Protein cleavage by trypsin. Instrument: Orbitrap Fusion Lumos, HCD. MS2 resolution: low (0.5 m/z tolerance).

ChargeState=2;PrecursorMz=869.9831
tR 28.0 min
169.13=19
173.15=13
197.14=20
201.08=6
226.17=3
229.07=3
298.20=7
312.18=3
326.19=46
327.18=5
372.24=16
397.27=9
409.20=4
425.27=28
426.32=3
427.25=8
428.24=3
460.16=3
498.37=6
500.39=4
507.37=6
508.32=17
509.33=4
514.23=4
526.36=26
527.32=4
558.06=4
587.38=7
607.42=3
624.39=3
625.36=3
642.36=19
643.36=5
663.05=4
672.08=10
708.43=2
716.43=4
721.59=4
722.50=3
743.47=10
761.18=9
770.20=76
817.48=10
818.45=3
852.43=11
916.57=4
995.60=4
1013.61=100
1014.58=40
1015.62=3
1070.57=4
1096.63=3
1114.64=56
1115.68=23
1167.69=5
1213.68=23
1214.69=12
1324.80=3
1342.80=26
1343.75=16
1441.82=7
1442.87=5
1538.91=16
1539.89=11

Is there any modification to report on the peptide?
None.

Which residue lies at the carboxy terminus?
It is lysine (K).

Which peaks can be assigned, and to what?
a2 at 173.15, b2 at 201.08, b3 at 298.20, y3 at 372.24, b4 at 397.27, a5 at 498.37, y4 at 500.39, y9 2+ at 507.37, b5-H2O at 508.32, b5 at 526.36, b5 iso1 at 527.32, y10 2+ at 558.06, y5 at 587.38, b6 at 625.36, y12 2+ at 672.08, b7-H2O at 708.43, y6 at 716.43, y13 2+ at 721.59, y14-H2O 2+ at 761.18, y14 2+ at 770.20, y7 at 817.48, y7 iso1 at 818.45, y8 at 916.57, y9 at 1013.61, y9 iso1 at 1014.58, y10-H2O at 1096.63, y10 at 1114.64, y10 iso1 at 1115.68, y11 at 1213.68, y11 iso1 at 1214.69, y12-H2O at 1324.80, y12 at 1342.80, y12 iso1 at 1343.75, y13 at 1441.82, y13 iso1 at 1442.87, y14 at 1538.91, y14 iso1 at 1539.89

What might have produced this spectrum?
TVPVEVTPVTESKPQK
Assignment confidence: confident
Other candidates: n/a

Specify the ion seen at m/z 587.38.
The peak at m/z 587.38 is assigned to y5, which represents the last 5 residues (SKPQK), charge 1+.